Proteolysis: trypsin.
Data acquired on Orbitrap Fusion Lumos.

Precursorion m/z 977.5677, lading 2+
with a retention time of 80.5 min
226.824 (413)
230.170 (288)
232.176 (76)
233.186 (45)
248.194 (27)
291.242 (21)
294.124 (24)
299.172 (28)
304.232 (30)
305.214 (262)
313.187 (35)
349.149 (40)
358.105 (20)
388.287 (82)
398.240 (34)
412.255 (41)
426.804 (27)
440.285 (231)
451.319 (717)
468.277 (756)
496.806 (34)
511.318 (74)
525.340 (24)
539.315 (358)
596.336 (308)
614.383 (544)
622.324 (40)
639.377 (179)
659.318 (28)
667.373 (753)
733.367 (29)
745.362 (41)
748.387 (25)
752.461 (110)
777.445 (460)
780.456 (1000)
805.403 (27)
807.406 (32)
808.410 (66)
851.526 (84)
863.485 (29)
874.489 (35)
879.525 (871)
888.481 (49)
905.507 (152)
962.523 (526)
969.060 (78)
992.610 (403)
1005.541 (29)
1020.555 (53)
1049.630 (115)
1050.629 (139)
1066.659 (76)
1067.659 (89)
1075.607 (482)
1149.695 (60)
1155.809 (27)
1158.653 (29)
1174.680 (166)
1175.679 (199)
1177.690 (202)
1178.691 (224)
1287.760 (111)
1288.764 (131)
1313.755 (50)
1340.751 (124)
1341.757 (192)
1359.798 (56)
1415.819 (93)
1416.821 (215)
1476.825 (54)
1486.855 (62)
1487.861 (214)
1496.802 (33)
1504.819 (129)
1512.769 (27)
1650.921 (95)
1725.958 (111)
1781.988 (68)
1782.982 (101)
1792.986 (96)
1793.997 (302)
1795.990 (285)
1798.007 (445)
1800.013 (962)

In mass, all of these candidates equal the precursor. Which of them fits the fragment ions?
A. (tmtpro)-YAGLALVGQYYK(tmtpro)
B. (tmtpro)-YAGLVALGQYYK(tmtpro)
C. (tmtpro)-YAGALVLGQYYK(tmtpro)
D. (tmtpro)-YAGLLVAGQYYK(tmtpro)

Candidate C. Matching b and y ions: 16 for A, 16 for B, 20 for C and 14 for D.

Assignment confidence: very strong, 99%
Assigned peaks: 780.456 [b5] | 879.525 [b6] | 468.277 [b1] | 667.373 [b4] | 451.319 [y1] | 614.383 [y2] | 962.523 [y5] | 1075.607 [y6] | 777.445 [y3] | 992.610 [b7] | 539.315 [b2] | 596.336 [b3] | 305.214 [intact tag] | 440.285 [a1] | 1178.691 [b9 iso1] | 1177.690 [b9] | 1175.679 [y7 iso1] | 1341.757 [b10 iso1] | 639.377 [a4] | 1174.680 [y7] | 905.507 [y4] | 1050.629 [b8 iso1] | 1288.764 [y8 iso1] | 1340.751 [b10] | 1049.630 [b8] | 1287.760 [y8] | 752.461 [a5] | 1415.819 [y10] | 851.526 [a6] | 969.060 [parent-NH3++] | 511.318 [a2] | 1486.855 [y11] | 1149.695 [a9] | 888.481 [y4-NH3] | 349.149 [internal GQY] | 313.187 [internal AGAL] | 398.240 [internal VLGQ] | 299.172 [internal LGQ]